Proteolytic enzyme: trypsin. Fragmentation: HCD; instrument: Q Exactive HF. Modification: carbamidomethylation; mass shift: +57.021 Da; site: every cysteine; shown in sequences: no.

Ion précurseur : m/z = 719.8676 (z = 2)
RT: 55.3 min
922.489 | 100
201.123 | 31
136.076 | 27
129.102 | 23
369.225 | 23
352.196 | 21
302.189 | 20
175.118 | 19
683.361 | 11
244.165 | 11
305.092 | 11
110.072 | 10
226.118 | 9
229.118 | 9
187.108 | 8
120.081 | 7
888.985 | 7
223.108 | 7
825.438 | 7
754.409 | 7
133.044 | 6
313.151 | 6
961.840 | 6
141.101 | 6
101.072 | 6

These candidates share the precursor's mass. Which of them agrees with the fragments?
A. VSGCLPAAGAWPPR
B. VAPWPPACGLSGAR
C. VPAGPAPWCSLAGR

The answer is A, VSGCLPAAGAWPPR.

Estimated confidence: 99%
Peak annotations:
y1 +R 175.118
y3 +PP 369.225
y6 +GAW 683.361
y7 +A 754.409
y8 +A 825.438
y9 +P 922.489
b2 +VS 187.108
y3-17 352.196
b3-18 226.118
int(SGC) 305.092
C(cam) immonium 133.044